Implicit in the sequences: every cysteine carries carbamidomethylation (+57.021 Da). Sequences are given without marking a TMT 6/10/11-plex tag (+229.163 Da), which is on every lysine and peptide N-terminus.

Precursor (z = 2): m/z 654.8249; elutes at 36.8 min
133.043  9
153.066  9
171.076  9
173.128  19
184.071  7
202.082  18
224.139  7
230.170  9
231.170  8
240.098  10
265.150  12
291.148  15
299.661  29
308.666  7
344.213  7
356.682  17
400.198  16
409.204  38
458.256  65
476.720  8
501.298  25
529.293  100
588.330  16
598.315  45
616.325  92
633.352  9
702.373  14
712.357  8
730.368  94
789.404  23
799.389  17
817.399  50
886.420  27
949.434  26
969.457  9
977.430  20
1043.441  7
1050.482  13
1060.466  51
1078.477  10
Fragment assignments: b4 at 529.293 | b6 at 730.368 | b5 at 616.325 | b3 at 458.256 | b9-H2O at 1060.466 | b7 at 817.399 | b5-H2O at 598.315 | a8 at 949.434 | a4 at 501.298 | a7 at 789.404 | b8 at 977.430 | int. SN at 202.082 | b7-H2O at 799.389 | a5 at 588.330 | a6 at 702.373 | a9 at 1050.482 | b9 at 1078.477 | imm(C(cam)) at 133.043 | intact tag at 230.170 | y2 at 231.170 | b6-H2O at 712.357 | int. SN-H2O at 184.071 | b2 at 344.213
Rank 1: GGNASNSCTVL, probability 0.99
PTMs: only the fixed ones
Formula: C49[13C]4H90N15[15N]O20S
Error: +0.8 ppm
Share of listed intensity explained: 75%
Cleavages seen: 8 of 10
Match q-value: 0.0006
From protein: Ketohexokinase (Khk, P97328)
Species: Mus musculus
Peptide ends: one end was not made by the enzyme
Order taken from the database: G1-G2, V10-L11

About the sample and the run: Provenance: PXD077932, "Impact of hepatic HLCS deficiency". Origin (species): Mus musculus. Sample conditions: run type: fraction series; material: liver; genotype: Hlcs floxed; time: 24 h fasted; tmt mix: eGFP-injected control and iCre-injected Hlcs liver knockout; fraction: 10. The proteins were cleaved with trypsin. The instrument in this experiment was Orbitrap Fusion Lumos; ions were fragmented by HCD.